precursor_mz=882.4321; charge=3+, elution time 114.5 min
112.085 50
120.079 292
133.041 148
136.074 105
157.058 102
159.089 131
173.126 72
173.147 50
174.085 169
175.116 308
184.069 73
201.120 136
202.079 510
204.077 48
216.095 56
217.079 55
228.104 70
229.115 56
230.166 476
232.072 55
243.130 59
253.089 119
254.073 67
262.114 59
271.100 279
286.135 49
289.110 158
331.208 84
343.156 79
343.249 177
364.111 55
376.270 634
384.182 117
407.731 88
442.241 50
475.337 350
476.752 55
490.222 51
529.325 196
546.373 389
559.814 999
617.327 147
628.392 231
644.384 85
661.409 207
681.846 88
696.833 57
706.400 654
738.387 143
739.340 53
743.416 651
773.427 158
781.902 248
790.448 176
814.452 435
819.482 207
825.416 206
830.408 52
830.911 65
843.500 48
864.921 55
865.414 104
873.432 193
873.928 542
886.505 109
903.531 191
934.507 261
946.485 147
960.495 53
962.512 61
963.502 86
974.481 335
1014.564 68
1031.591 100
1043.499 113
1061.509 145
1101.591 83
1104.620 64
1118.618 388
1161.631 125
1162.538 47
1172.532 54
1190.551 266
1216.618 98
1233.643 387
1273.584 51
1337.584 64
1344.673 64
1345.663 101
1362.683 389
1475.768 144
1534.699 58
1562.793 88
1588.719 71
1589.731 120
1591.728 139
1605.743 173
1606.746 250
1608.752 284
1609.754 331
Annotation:
376.27 y1 +K(+229.16)
475.34 y2 +V
546.37 y3 +A
706.40 y4 +C(+57.02)
819.48 y5 +I
934.51 y6 +D
1104.62 y8 +GL
1161.63 y9 +G
343.25 b1 +(+229.16)-L
529.33 b2 +W
628.39 b3 +V
743.42 b4 +D
814.45 b5 +A
974.48 b6 +C(+57.02)
1061.51 b7 +S
1190.55 b8 +E
1337.58 b9 +M(+15.99)
1043.50 b7-H2O
1172.53 b8-H2O
1273.58 b9-CH4SO
1534.70 b12-CH4SO
946.49 a6
262.11 int(FGG)
286.14 int(VDA)
343.16 int(GGLD)
364.11 int(SEM(+15.99))
120.08 F immonium
133.04 C(cam) immonium
159.09 W immonium
230.17 whole tag
Candidate peptides:
- (+229.16)-LWVDAC(+57.02)SEM(+15.99)FGGLDIC(+57.02)AVK(+229.16) - 99%
Modifications: a TMT 6/10/11-plex tag on the N-terminus, carbamidomethylation on C6, oxidation on M9, carbamidomethylation on C16 and a TMT 6/10/11-plex tag on K19 | Calculated mass: 2644.3105 Da | Precursor mass error: -13.6 ppm | Source protein: Synapsin-2 (Syn2, Q64332) | Species: Mus musculus

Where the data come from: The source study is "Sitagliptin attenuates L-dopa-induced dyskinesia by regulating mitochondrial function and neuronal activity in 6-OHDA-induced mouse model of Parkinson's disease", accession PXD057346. The sample material stems from Mus musculus. The study tests whether sitagliptin, an antidiabetic drug, reduces L-dopa-induced dyskinesia in a mouse model of Parkinson's disease made by unilateral 6-OHDA lesion. Lesioned mice received L-dopa with vehicle or with sitagliptin for 11 days, and striatal proteomes were compared by TMT 11-plex labelling with high-pH fractionation. Sample details: run type: fraction series; material: striatum; mixed conditions: vehicle + L-dopa and sitagliptin + L-dopa; fraction: fraction 09. Proteolytic enzyme: trypsin. Setup: Orbitrap Exploris 240, HCD.